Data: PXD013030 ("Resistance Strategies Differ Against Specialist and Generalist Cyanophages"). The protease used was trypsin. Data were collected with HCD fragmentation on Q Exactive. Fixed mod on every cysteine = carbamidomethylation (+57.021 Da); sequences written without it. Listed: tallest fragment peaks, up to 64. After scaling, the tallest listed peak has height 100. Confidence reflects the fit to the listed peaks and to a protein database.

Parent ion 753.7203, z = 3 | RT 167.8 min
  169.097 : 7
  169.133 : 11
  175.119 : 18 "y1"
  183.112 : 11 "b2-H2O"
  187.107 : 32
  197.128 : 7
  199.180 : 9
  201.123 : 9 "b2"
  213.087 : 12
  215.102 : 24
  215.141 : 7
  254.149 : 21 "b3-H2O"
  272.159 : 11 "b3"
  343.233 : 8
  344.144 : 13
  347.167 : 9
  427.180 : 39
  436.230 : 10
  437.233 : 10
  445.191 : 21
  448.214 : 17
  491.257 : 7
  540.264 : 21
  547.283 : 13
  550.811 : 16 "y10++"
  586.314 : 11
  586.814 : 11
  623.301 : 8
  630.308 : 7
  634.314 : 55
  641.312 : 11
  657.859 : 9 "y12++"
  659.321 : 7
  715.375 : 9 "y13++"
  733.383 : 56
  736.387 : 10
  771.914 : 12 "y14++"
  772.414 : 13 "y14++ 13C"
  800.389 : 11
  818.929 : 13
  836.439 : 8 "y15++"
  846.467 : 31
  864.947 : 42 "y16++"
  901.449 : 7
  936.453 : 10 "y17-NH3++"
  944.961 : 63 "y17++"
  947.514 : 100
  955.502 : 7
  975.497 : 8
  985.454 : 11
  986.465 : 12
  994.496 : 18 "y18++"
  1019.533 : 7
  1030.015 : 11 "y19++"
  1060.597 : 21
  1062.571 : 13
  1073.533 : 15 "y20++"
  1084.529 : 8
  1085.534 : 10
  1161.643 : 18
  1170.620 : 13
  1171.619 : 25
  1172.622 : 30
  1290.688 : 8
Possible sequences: {"ISAVCGELDVDGLRGDIVTNR": 0.99}
Modified residues: only the fixed ones
Molecular formula: C93H159N29O34S
Calculated monoisotopic mass: 2258.1325 Da
Mass error: +2.9 ppm
Intensity explained: 27%
Cleavages seen: 11 of 20
Stretches of unproven order: V10-D11, G12-N20